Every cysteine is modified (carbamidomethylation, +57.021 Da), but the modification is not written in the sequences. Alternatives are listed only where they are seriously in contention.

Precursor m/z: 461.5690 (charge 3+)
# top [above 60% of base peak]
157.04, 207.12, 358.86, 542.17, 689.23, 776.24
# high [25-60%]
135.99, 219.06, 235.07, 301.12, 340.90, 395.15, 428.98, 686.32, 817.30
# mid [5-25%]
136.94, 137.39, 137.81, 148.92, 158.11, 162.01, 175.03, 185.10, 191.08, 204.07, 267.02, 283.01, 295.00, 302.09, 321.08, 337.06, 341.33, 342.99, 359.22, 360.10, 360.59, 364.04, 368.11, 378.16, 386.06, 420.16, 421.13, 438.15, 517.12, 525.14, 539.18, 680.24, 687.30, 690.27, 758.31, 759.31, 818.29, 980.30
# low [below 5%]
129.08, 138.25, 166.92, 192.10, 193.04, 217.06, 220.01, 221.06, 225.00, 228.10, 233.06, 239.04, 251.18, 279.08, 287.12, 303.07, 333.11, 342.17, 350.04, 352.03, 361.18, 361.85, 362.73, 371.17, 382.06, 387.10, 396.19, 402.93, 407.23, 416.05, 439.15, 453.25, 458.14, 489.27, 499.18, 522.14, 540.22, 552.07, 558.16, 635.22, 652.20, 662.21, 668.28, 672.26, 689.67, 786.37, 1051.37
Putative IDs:
* ALFAYMFTHPGK [firm]
Modified residues: none
Precursor mass error: -0.1 ppm
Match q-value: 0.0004
From protein: 1,4-alpha-glucan branching enzyme GlgB (glgB, Q114I1)
Observed mass: 1381.685 Da
Ions assigned: 135.99 -> immonium Y; 157.04 -> a2; 185.10 -> b2; 204.07 -> y2; 301.12 -> y3; 420.16 -> y4-H2O; 438.15 -> y4; 439.15 -> y4+i; 539.18 -> y5; 540.22 -> y5+i; 542.17 -> b9²⁺; 686.32 -> y6; 687.30 -> y6+i; 817.30 -> y7; 818.29 -> y7+i; 980.30 -> y8; 1051.37 -> y9

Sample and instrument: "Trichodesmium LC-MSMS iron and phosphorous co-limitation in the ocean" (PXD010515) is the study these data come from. The biological material was derived from Trichodesmium erythraeum IMS101. Experimental condition: strain: IMS101. The protease here was trypsin. Spectra were acquired on Orbitrap Fusion. Low-resolution MS/MS; allow 0.5 m/z on fragment masses.